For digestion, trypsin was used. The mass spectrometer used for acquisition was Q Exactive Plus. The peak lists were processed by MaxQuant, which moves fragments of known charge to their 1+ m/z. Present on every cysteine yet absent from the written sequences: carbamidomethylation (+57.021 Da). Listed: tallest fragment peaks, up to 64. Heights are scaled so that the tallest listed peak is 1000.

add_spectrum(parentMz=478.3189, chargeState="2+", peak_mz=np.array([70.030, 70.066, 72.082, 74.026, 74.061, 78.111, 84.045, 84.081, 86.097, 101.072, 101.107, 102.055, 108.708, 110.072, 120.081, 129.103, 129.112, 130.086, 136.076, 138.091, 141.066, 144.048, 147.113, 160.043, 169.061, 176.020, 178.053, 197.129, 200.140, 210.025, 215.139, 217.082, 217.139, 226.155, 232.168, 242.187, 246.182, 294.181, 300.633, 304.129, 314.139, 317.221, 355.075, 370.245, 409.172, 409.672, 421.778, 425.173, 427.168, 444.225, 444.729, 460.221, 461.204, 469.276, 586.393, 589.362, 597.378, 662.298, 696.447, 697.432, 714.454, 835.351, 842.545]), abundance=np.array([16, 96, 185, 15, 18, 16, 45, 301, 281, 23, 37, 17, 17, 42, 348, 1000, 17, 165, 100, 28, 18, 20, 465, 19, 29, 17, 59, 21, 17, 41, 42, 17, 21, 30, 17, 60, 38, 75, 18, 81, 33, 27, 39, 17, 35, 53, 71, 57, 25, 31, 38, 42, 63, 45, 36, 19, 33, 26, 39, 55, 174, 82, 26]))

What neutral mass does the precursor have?
954.623 Da, calculated as (m/z − 1.00728) × 2.

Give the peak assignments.
m/z 129.10: y1-H2O+
m/z 147.11: y1+
m/z 84.08: imm(K-NH3)
m/z 86.10: imm(L/I)
m/z 72.08: imm(V)
m/z 714.45: y6+
m/z 130.09: y1-NH3+
m/z 421.78: y7++
m/z 242.19: b2+
m/z 697.43: y6-NH3+
m/z 84.05: imm(Q-NH3)
m/z 469.28: internal QINI
m/z 246.18: y2+
m/z 101.11: imm(K)
m/z 586.39: y5+
m/z 597.38: b5+
m/z 842.55: y7+
m/z 101.07: imm(Q)
m/z 370.25: b3+

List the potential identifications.
LKQINIVK (0.99)

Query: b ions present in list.
b2, b3 and b5.

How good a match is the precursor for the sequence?
Error in ppm: +0.7 (calculated m/z 478.3186).

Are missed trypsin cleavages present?
After K2; 1 in total.

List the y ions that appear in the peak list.
y1, y2, y5, y6 and y7.